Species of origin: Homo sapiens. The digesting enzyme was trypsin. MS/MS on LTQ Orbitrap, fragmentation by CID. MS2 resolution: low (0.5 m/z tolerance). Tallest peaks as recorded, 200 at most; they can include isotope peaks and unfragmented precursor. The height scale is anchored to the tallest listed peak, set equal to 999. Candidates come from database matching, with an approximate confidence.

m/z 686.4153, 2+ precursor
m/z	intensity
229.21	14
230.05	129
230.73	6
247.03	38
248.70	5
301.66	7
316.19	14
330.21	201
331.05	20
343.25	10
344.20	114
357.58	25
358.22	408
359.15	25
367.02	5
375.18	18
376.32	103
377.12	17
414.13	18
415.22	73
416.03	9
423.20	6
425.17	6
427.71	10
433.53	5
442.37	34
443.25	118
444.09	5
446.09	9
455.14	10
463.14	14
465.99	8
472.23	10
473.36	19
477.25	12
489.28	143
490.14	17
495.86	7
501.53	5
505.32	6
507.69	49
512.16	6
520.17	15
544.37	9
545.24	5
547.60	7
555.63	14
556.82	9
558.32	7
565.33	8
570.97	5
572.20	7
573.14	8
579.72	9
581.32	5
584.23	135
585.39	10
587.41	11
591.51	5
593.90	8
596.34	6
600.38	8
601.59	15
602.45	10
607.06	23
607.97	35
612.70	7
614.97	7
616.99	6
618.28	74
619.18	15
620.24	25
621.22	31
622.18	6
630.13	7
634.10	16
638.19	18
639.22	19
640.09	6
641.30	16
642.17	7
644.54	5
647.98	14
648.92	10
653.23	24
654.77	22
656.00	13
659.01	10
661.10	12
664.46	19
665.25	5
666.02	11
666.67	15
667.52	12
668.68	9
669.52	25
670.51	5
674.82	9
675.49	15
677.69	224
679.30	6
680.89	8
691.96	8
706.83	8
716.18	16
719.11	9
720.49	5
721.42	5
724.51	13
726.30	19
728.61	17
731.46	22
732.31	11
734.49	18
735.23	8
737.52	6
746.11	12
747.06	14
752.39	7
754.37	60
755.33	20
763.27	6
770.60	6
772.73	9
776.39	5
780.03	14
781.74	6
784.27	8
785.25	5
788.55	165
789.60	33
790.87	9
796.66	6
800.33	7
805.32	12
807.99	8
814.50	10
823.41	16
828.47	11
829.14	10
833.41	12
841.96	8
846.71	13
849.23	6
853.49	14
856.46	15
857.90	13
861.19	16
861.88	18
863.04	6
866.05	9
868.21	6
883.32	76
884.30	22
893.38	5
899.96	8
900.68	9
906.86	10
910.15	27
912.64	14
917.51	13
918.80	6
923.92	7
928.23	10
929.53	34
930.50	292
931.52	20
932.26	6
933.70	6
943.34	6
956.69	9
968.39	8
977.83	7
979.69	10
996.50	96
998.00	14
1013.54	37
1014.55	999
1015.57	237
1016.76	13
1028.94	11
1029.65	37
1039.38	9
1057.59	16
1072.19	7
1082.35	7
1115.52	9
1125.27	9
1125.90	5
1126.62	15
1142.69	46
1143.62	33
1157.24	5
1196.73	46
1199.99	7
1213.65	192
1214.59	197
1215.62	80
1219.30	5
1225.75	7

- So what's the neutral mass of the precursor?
  Take the m/z, subtract 1.00728, multiply what remains by 2, and you get 1370.816 Da.

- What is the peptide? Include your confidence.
  (+229.16)-QPEGLELK(+229.16) - 0.99

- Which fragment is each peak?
  - y1, 376.32
- y2, 489.28
- y3, 618.28
- y4, 731.46
- y5, 788.55
- y7, 1014.55
- y7++, 507.69
- b1, 358.22
- b3, 584.23
- b5, 754.37
- b6, 883.32
- b7, 996.50
- a1, 330.21
- p-H2O++, 677.69
- y2 isotope, 490.14
- b3 isotope, 585.39
- y3 isotope, 619.18
- y4 isotope, 732.31
- b5 isotope, 755.33
- y5 isotope, 789.60
- b6 isotope, 884.30
- y7 isotope, 1015.57